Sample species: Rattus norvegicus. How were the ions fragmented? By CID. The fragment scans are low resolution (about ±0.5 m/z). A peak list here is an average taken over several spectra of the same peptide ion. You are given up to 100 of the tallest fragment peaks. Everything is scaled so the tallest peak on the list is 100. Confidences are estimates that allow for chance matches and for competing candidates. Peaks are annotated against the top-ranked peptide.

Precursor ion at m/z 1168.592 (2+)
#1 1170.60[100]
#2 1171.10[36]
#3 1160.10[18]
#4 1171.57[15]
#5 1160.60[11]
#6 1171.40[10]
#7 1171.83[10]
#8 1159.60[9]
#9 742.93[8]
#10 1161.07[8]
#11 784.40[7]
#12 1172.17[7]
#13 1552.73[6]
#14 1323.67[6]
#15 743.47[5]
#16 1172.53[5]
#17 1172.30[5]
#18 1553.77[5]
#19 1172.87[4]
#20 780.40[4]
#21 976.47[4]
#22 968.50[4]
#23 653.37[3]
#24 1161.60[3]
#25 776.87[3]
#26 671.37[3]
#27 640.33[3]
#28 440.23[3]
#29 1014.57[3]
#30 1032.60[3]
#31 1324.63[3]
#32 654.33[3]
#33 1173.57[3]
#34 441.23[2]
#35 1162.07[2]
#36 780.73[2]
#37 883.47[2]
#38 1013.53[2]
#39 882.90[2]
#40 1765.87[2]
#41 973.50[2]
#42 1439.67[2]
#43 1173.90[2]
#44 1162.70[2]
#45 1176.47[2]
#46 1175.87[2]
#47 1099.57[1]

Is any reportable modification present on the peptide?
None to report.

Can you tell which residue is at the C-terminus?
That is arginine (R).

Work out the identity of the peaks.
440.23 y4; 640.33 y6; 968.50 y10; 1099.57 y11; 1323.67 y13; 882.90 y18(2+); 1032.60 y21(2+); 671.37 b7; 1013.53 b11; 1439.67 b15; 653.37 b7-H2O; 1159.60 p-H2O(2+); 1324.63 y13+i

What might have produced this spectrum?
  NGTISVVLGGDHSMAIGSISGHAR 0.99

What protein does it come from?
Arginase-1 (Arg1, P07824), residues 90 to 113.

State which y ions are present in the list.
y4, y6, y10, y11, y13, y18 and y21.